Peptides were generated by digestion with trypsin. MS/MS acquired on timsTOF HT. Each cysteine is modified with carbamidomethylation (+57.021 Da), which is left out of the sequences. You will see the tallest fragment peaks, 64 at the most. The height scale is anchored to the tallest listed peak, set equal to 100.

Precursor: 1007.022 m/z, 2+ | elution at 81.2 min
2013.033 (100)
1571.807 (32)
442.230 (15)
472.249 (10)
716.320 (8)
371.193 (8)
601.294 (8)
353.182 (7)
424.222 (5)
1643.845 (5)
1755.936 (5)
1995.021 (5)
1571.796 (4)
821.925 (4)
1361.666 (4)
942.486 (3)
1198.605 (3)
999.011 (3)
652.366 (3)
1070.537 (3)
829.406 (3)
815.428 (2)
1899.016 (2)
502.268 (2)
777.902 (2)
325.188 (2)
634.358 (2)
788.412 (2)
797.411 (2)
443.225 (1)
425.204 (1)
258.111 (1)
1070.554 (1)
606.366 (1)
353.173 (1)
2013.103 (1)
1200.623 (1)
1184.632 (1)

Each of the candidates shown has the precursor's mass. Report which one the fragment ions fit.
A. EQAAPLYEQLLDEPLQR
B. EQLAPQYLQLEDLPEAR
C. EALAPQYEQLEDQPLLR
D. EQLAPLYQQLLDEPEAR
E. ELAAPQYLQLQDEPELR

D - EQLAPLYQQLLDEPEAR.

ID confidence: 99%
Fragment ions: b2 = 258.11, b3-H2O = 353.18, b3 = 371.19, b4-H2O = 424.22, b4-NH3 = 425.20, b4 = 442.23, y4 = 472.25, internal PLYQ = 502.27, y5 = 601.29, b6-H2O = 634.36, b6 = 652.37, y6 = 716.32, y13-NH3^2+ = 777.90, b7-H2O = 797.41, b7 = 815.43, y14^2+ = 821.93, y7 = 829.41, y8 = 942.49, y9 = 1070.55, b10 = 1184.63, y10 = 1198.61, y11 = 1361.67, y13 = 1571.81, y15 = 1755.94, precursor = 2013.03